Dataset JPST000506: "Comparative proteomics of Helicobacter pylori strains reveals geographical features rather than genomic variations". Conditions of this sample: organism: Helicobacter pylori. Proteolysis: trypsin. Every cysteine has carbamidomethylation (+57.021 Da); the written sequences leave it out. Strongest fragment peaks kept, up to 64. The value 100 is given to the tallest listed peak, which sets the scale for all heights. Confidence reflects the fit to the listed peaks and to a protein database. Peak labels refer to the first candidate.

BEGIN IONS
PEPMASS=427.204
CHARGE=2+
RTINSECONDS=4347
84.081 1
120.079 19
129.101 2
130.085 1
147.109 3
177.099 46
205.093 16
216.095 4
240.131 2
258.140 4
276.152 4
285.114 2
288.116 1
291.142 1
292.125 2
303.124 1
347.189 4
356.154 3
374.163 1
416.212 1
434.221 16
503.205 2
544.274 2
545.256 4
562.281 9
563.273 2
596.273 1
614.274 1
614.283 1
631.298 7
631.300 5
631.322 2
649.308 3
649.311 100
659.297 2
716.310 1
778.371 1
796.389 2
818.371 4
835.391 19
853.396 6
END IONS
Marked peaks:
y1: 147.11
y2: 276.15
y3: 347.19
y4: 434.22
y5: 562.28
y6: 649.31
y7: 796.39
b2: 205.09
b3: 292.13
y1-H2O: 129.10
y1-NH3: 130.09
y2-H2O: 258.14
y4-H2O: 416.21
y5-H2O: 544.27
y5-NH3: 545.26
y6-H2O: 631.30
y7-H2O: 778.37
a2: 177.10
precursor: 853.40
internal SQ: 216.10
internal SAE: 288.12
internal SQSA: 374.16
imm. K-NH3: 84.08
imm. F: 120.08
Call: GFSQSAEK (0.99)
Modified residues: none
Calculated monoisotopic mass: 852.3977 Da
Measured neutral mass: 852.393 Da
Order not shown by the fragments: none